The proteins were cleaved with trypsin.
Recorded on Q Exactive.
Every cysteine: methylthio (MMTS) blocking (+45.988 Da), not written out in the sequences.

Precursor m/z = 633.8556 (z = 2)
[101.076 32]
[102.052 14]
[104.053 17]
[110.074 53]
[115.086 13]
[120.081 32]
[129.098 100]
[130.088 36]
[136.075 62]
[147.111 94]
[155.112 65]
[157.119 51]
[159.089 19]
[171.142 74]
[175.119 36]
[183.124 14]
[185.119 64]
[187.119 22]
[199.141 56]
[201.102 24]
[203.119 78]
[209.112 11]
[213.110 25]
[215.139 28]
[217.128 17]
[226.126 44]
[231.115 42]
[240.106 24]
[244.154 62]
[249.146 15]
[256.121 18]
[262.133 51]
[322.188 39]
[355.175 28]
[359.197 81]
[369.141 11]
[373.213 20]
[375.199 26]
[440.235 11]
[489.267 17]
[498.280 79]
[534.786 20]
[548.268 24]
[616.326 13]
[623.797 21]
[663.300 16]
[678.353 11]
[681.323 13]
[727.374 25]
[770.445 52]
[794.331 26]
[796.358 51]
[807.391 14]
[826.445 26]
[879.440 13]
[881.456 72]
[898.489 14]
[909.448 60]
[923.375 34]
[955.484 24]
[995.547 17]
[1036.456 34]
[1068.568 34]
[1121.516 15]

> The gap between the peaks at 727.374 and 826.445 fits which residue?
The spacing of 99.071 matches valine (V), whose residue mass is 99.068.

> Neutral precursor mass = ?
Taking the proton mass 1.00728 off the m/z and then multiplying by 2 gives 1265.697 Da.

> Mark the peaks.
147.111,y_1 +K
727.374,y_6
826.445,y_7 +V
955.484,y_8 +E
1068.568,y_9 +L
534.786,y_9^2
199.141,b_2 +VV
879.440,b_8
440.235,b_8^2
130.088,y_1-NH3

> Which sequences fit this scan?
#1 VVLEVSHDLQK: 99%
Another precursor seems to contribute: VMIEMDGTENK [z=2] - b_2 231.115, y_5 548.268, y_7 794.331, y_8 923.375, y_9 1036.456